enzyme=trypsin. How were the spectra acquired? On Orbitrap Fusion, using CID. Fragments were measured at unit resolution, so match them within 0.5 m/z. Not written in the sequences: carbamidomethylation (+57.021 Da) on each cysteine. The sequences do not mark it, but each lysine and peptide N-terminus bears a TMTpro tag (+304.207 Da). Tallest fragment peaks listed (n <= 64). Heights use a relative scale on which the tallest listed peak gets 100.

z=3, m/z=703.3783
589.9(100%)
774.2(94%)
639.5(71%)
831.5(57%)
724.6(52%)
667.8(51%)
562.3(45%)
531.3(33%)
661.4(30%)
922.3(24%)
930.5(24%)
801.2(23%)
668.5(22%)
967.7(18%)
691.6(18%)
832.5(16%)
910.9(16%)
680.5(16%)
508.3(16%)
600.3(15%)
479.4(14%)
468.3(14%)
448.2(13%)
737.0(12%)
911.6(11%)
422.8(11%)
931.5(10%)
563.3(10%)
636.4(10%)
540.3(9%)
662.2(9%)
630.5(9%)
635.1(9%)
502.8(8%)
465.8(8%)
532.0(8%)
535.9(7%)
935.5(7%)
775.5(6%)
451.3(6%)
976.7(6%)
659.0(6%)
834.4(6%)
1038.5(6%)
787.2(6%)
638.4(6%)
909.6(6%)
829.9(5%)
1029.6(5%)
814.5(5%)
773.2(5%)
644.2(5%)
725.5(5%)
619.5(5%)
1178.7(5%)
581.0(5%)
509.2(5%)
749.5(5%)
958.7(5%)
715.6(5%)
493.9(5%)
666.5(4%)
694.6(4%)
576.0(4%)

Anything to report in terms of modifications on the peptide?
Negative.

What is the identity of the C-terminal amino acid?
Arginine (R)

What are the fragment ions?
448.2: y3
562.3: y4
661.4: y5
831.5: y7
930.5: y8
465.8: y8++
1029.6: y9
834.4: b5
935.5: b6
468.3: b6++
540.3: b8++
1178.7: b9
589.9: b9++
639.5: b10++
667.8: b11++
724.6: b12++
774.2: b13++
910.9: b15++
967.7: b16++
814.5: y7-NH3
531.3: b8-H2O++
630.5: b10-H2O++
659.0: b11-H2O++
563.3: y4 M+1
662.2: y5 M+1
832.5: y7 M+1
931.5: y8 M+1

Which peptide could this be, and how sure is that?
{"AINCATSGVVGLVNCLR": "99%"}

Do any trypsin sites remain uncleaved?
Zero missed sites.

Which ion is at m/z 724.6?
m/z 724.6 is labelled b12++, which refers to the first 12 residues (AINCATSGVVGL), charge 2+.

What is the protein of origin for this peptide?
Fatty acid synthase (FASN, P49327), residues 1445 to 1461.